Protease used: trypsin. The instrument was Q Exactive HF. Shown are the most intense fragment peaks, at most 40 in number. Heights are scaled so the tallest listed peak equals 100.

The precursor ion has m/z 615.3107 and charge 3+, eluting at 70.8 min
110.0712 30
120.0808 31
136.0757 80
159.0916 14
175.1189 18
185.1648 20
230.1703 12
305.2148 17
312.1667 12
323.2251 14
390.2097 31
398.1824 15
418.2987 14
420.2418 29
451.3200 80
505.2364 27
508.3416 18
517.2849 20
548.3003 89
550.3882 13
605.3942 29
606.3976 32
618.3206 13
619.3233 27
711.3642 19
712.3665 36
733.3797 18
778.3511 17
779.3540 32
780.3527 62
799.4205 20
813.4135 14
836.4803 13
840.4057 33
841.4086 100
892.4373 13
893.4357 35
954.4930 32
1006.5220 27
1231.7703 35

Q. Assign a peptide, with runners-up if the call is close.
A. (tmtpro)-DQYELLC(cam)LDNTR
Confidence: confident, 99%
Not ruled out: none in contention

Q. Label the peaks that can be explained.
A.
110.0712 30 ?
120.0808 31 ?
136.0757 80 imm Y
159.0916 14 ?
175.1189 18 y1
185.1648 20 ?
230.1703 12 ?
305.2148 17 cleaved tag
312.1667 12 ?
323.2251 14 ?
390.2097 31 y3
398.1824 15 ?
418.2987 14 ?
420.2418 29 b1
451.3200 80 ?
505.2364 27 y4
508.3416 18 ?
517.2849 20 ?
548.3003 89 b2
550.3882 13 ?
605.3942 29 ?
606.3976 32 ?
618.3206 13 y5
619.3233 27 ?
711.3642 19 b3
712.3665 36 ?
733.3797 18 ?
778.3511 17 y6
779.3540 32 ?
780.3527 62 ?
799.4205 20 ?
813.4135 14 ?
836.4803 13 ?
840.4057 33 b4
841.4086 100 ?
892.4373 13 ?
893.4357 35 ?
954.4930 32 ?
1006.5220 27 ?
1231.7703 35 ?

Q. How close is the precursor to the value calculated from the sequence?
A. A theoretical m/z of 615.3108 puts the error at -0.2 ppm.

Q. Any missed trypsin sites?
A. No.

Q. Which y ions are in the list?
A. y1, y3, y4, y5 and y6.